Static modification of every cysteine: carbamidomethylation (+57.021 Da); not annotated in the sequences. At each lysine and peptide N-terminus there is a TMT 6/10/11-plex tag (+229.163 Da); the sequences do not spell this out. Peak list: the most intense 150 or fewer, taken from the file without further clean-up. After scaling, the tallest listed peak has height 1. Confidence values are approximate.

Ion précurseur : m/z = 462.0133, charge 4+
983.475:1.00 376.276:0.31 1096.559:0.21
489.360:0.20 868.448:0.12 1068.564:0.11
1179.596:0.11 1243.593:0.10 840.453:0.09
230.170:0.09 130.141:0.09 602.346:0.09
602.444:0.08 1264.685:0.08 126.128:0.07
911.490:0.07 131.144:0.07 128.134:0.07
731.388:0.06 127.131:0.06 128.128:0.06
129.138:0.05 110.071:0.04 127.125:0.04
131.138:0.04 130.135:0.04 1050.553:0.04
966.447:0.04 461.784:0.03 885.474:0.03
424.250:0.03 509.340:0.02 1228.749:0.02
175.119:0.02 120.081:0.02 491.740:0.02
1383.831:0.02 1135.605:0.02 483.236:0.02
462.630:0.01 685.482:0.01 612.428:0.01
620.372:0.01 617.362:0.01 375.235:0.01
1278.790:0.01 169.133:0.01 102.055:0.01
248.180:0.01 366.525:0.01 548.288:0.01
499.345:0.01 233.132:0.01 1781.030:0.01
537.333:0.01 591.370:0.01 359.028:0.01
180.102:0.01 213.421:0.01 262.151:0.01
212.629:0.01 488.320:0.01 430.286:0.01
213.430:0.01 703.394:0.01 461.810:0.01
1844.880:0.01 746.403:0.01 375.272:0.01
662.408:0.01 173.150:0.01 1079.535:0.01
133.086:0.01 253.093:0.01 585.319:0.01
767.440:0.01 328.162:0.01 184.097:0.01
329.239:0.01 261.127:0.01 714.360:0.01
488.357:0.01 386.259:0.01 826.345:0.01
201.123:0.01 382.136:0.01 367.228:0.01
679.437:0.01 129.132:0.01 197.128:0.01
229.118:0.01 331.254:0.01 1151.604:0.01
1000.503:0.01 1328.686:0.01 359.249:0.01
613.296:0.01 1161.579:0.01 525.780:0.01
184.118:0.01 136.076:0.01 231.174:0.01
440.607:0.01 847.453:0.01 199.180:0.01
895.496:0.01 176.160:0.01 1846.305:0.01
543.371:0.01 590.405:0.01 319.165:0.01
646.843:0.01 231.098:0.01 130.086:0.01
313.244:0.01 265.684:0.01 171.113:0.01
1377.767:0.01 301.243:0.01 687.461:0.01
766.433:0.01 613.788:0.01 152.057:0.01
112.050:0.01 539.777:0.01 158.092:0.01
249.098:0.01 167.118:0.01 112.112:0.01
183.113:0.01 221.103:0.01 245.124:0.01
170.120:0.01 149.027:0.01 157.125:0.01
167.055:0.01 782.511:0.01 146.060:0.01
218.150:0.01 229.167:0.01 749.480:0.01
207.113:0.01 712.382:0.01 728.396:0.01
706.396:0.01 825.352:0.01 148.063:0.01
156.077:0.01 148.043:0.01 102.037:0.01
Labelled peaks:
| m/z | ion |
|---|---|
| 376.276 | y1 |
| 489.360 | y2 |
| 602.444 | y3 |
| 749.480 | y4 |
| 602.346 | b3 |
| 731.388 | b4 |
| 868.448 | b5 |
| 983.475 | b6 |
| 1096.559 | b7 |
| 1243.593 | b8 |
| 359.249 | y1-NH3 |
| 685.482 | y4-CH4SO |
| 585.319 | b3-NH3 |
| 714.360 | b4-NH3 |
| 966.447 | b6-NH3 |
| 483.236 | b6-H2O++ |
| 1079.535 | b7-NH3 |
| 539.777 | b7-H2O++ |
| 1179.596 | b8-CH4SO |
| 613.296 | b8-H2O++ |
| 613.788 | b8-NH3++ |
| 703.394 | a4 |
| 840.453 | a5 |
| 1068.564 | a7 |
| 201.123 | int(DL-CO) |
| 229.118 | int(DL) |
| 233.132 | int(LM[Oxidation]-CO) |
| 253.093 | int(HD) |
| 261.127 | int(LM[Oxidation]) |
| 382.136 | int(DEH) |
| 102.055 | immonium E |
| 110.071 | immonium H |
| 230.170 | cleaved tag |
| 126.128 | tag reporter |
| 127.125 | tag reporter |
| 127.131 | tag reporter |
| 128.128 | tag reporter |
| 128.134 | tag reporter |
| 129.132 | tag reporter |
| 129.138 | tag reporter |
| 130.135 | tag reporter |
| 130.141 | tag reporter |
| 131.138 | tag reporter |
| 131.144 | tag reporter |
| 231.174 | cleaved tag isotope |
Proposed peptides: {"RTDEHDLM[Oxidation]LLK": "99%"}
Mods: oxidation on M8
Calculated monoisotopic mass: 1844.0232 Da
Precursor mass error: +0.5 ppm
Protein: Kallikrein-10 (KLK10, O43240)
Order taken from the database: R1-D3

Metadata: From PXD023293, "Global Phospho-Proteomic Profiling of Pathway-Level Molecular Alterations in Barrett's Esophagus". organism=Homo sapiens. Sample conditions: material: esophageal biopsy; multiplexed: Barrett's esophagus, paired adjacent normal and non-Barrett's control biopsies. Digestion: trypsin. Tandem mass spectra were obtained on Q Exactive HF-X. Where isotope peaks gave a fragment's charge, it was converted to its singly charged m/z.